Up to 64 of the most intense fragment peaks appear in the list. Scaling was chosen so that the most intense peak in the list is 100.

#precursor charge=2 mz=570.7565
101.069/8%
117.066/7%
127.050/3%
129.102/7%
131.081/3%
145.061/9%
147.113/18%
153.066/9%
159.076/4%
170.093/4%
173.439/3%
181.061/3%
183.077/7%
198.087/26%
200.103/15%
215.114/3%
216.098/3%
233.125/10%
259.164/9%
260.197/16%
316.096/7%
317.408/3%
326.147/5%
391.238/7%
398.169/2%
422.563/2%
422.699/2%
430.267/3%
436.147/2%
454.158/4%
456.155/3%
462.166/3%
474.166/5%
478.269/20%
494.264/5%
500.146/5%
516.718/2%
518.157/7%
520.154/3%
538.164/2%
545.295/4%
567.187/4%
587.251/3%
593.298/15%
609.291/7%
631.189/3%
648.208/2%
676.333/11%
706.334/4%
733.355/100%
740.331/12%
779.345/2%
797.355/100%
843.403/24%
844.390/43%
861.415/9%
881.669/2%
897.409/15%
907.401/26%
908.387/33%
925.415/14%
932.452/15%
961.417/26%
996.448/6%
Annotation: {"147.113": "y1 +K", "260.197": "y2 +L", "391.238": "y3 +M", "478.269": "y4 +S", "593.298": "y5 +D", "740.331": "y6 +M(+15.99)", "797.355": "y7 +G", "925.415": "y8 +Q", "996.448": "y9 +A", "145.061": "b2 +GS", "216.098": "b3 +A", "129.102": "y1-H2O", "676.333": "y6-CH4SO", "733.355": "y7-CH4SO", "779.345": "y7-H2O", "861.415": "y8-CH4SO", "907.401": "y8-H2O", "908.387": "y8-NH3", "932.452": "y9-CH4SO", "127.050": "b2-H2O", "198.087": "b3-H2O", "326.147": "b4-H2O", "117.066": "a2", "131.081": "internal SA-CO", "159.076": "internal SA", "200.103": "internal AQ"}
Hits:
* GSAQGM(+15.99)DSMLK [very likely, 95%]
Modified residues: oxidation on M6
Molecular formula: C44H77N13O18S2
Theoretical neutral mass: 1139.4951 Da
Precursor error: +2.9 ppm
Intensity explained: 66%
Backbone bonds with an ion: 9 of 10
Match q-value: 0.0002
From protein: Chromodomain Y-like protein (CDYL, Q9Y232)
Order not fixed by the main ion series: G1-S2

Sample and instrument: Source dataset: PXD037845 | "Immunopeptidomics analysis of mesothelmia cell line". Species of origin: Homo sapiens. Enzyme: none (no digestion step). Recorded on Orbitrap Fusion.